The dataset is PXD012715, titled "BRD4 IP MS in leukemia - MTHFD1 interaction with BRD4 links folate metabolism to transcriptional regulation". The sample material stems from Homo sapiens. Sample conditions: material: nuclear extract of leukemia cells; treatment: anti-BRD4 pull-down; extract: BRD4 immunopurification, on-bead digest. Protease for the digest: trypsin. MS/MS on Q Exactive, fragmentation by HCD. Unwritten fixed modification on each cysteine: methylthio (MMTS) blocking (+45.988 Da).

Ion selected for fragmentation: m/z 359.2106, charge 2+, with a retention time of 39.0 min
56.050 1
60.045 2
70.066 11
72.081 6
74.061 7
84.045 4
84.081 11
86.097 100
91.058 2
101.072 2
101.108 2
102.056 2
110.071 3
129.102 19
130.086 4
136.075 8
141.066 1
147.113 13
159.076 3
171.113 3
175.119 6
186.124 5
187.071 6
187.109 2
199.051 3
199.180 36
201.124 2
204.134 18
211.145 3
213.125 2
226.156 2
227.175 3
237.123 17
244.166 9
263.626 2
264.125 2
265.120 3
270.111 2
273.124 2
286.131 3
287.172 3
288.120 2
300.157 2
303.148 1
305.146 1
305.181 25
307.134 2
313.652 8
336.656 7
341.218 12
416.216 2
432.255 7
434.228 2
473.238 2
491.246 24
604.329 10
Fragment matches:
147.11 → y1
204.13 → y2
305.18 → y3
434.23 → y4
491.25 → y5
604.33 → y6
227.18 → b2
129.10 → y1-H2O
130.09 → y1-NH3
186.12 → y2-H2O
187.11 → y2-NH3
287.17 → y3-H2O
416.22 → y4-H2O
473.24 → y5-H2O
237.12 → y5-H2O++
199.18 → a2
141.07 → internal-TG-H2O
159.08 → internal-TG
171.11 → internal-LG
187.07 → internal-GE
270.11 → internal-GET-H2O
288.12 → internal-GET
300.16 → internal-LGE
74.06 → immonium T
84.05 → immonium E-H2O
84.08 → immonium K-NH3
86.10 → immonium L/I
101.11 → immonium K
102.06 → immonium E
Peptide: LLGETGK, probability 99%
Modifications: none
Elemental formula: C31H56N8O11
Calculated monoisotopic mass: 716.4069 Da
Explained intensity: 75%
Backbone bonds with an ion: 6 of 6
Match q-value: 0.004
From protein: Small ribosomal subunit protein uS17 (RPS11, P62280)
Position in protein: 24-30
Precursor neutral mass: 716.407 Da
Termini: one end was not made by the enzyme